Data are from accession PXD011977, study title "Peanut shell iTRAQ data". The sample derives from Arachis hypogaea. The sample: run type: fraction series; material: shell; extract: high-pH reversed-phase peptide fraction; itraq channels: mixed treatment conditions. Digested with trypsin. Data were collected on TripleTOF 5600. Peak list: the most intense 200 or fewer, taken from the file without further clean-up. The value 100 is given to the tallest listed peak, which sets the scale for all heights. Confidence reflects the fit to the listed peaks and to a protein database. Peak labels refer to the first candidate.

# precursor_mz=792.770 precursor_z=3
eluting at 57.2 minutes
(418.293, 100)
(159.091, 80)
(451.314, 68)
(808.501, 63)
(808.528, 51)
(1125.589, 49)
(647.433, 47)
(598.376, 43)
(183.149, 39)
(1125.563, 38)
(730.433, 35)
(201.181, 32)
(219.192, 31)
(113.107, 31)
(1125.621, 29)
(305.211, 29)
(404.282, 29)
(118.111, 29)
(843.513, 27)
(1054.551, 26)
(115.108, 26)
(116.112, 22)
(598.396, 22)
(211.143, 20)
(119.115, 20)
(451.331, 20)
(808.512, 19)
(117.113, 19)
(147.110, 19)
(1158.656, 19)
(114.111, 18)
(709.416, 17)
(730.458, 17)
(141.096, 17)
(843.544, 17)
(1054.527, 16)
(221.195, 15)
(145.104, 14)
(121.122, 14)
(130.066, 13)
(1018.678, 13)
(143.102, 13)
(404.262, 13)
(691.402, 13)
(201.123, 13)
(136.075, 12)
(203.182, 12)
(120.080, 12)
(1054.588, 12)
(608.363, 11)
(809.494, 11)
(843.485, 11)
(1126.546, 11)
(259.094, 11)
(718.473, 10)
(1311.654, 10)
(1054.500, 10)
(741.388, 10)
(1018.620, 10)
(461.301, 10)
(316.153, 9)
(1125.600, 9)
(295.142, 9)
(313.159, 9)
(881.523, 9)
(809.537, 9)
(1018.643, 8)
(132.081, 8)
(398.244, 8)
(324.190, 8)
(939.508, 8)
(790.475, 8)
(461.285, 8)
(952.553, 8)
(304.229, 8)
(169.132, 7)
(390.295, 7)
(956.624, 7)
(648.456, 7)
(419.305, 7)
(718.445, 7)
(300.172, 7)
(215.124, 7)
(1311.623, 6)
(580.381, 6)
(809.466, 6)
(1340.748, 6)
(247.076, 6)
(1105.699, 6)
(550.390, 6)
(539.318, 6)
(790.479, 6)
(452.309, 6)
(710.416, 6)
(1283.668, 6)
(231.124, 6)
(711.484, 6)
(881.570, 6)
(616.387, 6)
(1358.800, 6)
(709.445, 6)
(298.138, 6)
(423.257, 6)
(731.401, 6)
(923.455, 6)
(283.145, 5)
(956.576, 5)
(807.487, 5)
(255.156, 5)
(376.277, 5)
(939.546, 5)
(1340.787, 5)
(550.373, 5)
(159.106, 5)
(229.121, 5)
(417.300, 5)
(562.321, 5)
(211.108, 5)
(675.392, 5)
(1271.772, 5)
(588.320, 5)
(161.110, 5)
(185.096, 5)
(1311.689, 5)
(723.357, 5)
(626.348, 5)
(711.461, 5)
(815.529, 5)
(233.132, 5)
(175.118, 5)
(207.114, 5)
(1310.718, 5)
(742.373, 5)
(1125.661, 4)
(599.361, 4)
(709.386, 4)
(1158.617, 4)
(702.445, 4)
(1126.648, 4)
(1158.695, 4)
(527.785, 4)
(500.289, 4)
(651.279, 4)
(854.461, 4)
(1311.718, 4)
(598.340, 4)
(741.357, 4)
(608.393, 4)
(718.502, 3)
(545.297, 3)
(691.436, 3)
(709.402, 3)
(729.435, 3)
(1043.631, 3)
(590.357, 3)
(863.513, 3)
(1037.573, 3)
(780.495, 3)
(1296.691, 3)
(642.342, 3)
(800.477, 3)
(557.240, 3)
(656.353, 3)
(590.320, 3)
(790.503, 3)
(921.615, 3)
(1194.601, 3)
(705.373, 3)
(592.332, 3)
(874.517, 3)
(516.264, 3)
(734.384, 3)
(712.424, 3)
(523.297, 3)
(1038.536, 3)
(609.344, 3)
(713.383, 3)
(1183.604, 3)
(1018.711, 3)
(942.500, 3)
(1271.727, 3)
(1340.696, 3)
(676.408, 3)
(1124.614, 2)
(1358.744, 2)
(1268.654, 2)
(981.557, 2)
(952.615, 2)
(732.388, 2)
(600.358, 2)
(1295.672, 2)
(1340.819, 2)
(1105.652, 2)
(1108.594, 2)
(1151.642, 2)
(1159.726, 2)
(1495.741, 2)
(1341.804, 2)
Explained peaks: reporter ion 113.107, reporter ion 114.111, reporter ion 115.108, reporter ion 116.112, reporter ion 117.113, reporter ion 118.111, reporter ion 119.115, reporter ion 121.122, imm Y 136.075, imm W 159.091, cleaved tag 305.211, b1 404.282, y1 451.314, b2 461.301, y2 550.390, a3 580.381, y13+++ 590.320, b3-H2O 590.357, b3 608.363, y3 647.433, b4-H2O 691.402, b4 709.416, b4 iso1 710.416, y4 718.473, b5-H2O 790.475, b5 808.501, y5 881.523, b6 939.546, b7 1054.551, b8 1125.589, a9 1283.668, b9 1311.654
Proposed sequence: (itraq8)-VGFTVMDAWLAYAPVK(itraq8), probability 99%
Modified residues: an iTRAQ 8-plex tag on the N-terminus and an iTRAQ 8-plex tag on K16
Theoretical neutral mass: 2375.3173 Da
Backbone bonds with an ion: 14 of 15
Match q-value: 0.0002